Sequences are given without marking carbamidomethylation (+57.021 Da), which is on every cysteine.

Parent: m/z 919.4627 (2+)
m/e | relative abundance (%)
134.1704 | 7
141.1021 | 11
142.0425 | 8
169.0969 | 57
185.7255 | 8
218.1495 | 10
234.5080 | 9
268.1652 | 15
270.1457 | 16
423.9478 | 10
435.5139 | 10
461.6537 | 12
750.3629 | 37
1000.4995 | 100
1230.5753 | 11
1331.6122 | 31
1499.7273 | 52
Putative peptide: VAPAPATTEPVNVEEDAK
Reliability: very likely
Calculated mass: 1836.9105 Da | Matched intensity: 85% | Cleavages seen: 6 of 17 | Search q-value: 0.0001 | Protein match: Uncharacterized protein LOC113503152 (LOC113503152, A0A7E5WKB0) | Residues: 634-651 | Taxon: Trichoplusia ni | Observed mass: 1836.911 Da | Order taken from the database: V1-P3, P5-A6, T8-E9, P10-D16, A17-K18
Peaks accounted for:
1000.4995	y9
169.0969	internal AP
1499.7273	y14
750.3629	y14++
1331.6122	y12
270.1457	internal PAT
268.1652	b3
141.1021	internal AP-CO
1230.5753	y11
218.1495	y2

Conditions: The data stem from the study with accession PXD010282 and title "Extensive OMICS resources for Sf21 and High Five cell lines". Organisms in this study: Spodoptera frugiperda and Trichoplusia ni. Enzymatic digestion was performed using trypsin. Multiply charged fragments may be listed at their singly charged m/z, since the data were charge-deconvoluted.